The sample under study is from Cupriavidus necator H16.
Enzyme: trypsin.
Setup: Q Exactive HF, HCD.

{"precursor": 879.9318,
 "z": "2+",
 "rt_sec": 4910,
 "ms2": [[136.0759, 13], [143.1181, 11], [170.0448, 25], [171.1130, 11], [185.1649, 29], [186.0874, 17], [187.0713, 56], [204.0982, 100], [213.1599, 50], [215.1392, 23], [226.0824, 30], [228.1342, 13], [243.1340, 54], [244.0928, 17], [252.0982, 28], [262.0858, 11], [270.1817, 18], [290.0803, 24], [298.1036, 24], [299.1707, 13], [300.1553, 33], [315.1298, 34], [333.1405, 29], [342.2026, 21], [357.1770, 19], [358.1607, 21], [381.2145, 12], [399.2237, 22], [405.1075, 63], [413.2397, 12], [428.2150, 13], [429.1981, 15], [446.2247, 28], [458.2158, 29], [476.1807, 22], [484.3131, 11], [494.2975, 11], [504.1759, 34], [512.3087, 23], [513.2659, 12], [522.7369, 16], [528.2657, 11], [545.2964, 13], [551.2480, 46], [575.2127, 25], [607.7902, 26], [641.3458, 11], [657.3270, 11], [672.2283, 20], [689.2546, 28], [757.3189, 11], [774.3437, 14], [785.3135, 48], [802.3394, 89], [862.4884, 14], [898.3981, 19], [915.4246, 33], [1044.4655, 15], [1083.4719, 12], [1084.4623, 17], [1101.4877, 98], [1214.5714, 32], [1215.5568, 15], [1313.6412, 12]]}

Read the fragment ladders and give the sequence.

The neutral mass of the precursor (m/z 879.9318, 2+) is 1757.849 Da.

y series read C-terminus first; origin at water plus a proton (19.018):
y2 204.0982: +185.0804 = possibly A + N, or G + Q (order not shown)
y3 333.1405: +129.0423 = E
y4 446.2247: +113.0842 = L/I
y5 545.2964: +99.0717 = V
Gap from the last y ion to MH+: 1213.56 = a gap, left open

b series from the N-terminal end, starting value H+ (1.007):
b2 290.0803: +289.0730 = possibly C(+57.02) + E (order not shown)
b3 405.1075: +115.0272 = D
b4 504.1759: +99.0684 = V
b5 575.2127: +71.0368 = A
b6 689.2546: +114.0419 = N
b7 802.3394: +113.0848 = L/I
b8 915.4246: +113.0852 = L/I
b9 1044.4655: +129.0409 = E
b10 1101.4877: +57.0222 = G
b11 1214.5714: +113.0837 = L/I
b12 1313.6412: +99.0698 = V

Together the steps give <289.0730>DVANLLEGLVLE<185.0804>, with each open stretch written as its mass. L stands for leucine or isoleucine, which have the same mass.

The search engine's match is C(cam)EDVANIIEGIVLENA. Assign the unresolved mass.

- C(cam)E: calculated 289.073, observed 289.0730
- NA: calculated 185.080, observed 185.0804
Its calculated mass is 1757.851 Da, and the precursor gives 1757.849.

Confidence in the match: 0.99
Ion assignments: {"VA-CO internal": 143.1181, "VA internal": 171.1130, "IV-CO internal": 185.1649, "y2-H2O": 186.0874, "y2-NH3": 187.0713, "y2": 204.0982, "IV internal": 213.1599, "IE-CO internal": 215.1392, "EN-H2O internal": 226.0824, "NI internal": 228.1342, "IE internal": 243.1340, "EN internal": 244.0928, "a2": 262.0858, "GIV internal": 270.1817, "b2": 290.0803, "ANI internal": 299.1707, "IEG internal": 300.1553, "y3-H2O": 315.1298, "y3": 333.1405, "VLE internal": 342.2026, "LEN internal": 357.1770, "EGIV internal": 399.2237, "b3": 405.1075, "IIEG internal": 413.2397, "y4-H2O": 428.2150, "y4-NH3": 429.1981, "y4": 446.2247, "a4": 476.1807, "b4": 504.1759, "y5-NH3": 528.2657, "y5": 545.2964, "b5": 575.2127, "y6-NH3": 641.3458, "b6-NH3": 672.2283, "b6": 689.2546, "a7": 774.3437, "b7-NH3": 785.3135, "b7": 802.3394, "b8-NH3": 898.3981, "b8": 915.4246, "b9": 1044.4655, "b10-H2O": 1083.4719, "b10-NH3": 1084.4623, "b10": 1101.4877, "b11": 1214.5714, "b12": 1313.6412}